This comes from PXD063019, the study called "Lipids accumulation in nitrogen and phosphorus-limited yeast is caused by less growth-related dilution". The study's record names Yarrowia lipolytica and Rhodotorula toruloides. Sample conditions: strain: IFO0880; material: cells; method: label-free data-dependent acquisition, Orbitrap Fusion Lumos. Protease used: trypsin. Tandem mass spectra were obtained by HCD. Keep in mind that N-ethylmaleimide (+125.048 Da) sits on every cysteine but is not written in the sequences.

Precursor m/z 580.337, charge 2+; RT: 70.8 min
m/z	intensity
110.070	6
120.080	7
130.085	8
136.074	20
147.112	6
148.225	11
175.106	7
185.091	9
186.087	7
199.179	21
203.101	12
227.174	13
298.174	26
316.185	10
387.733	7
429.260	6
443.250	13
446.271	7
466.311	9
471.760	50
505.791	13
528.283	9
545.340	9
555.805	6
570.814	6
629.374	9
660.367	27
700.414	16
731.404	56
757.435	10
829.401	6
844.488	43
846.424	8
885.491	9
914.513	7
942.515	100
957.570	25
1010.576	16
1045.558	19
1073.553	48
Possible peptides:
1. TTLLADVTGLR | 0.99
Calculated mass: 1158.6608 Da
Matched intensity: 33%
Backbone bonds with an ion: 6 of 10
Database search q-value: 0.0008
Observed mass: 1158.659 Da
Matched peaks:
* 731.404 = y7
* 844.488 = y8
* 660.367 = y6
* 298.174 = b3-H2O
* 957.570 = y9
* 203.101 = b2
* 316.185 = b3
* 185.091 = b2-H2O
* 545.340 = y5
* 175.106 = a2
* 446.271 = y4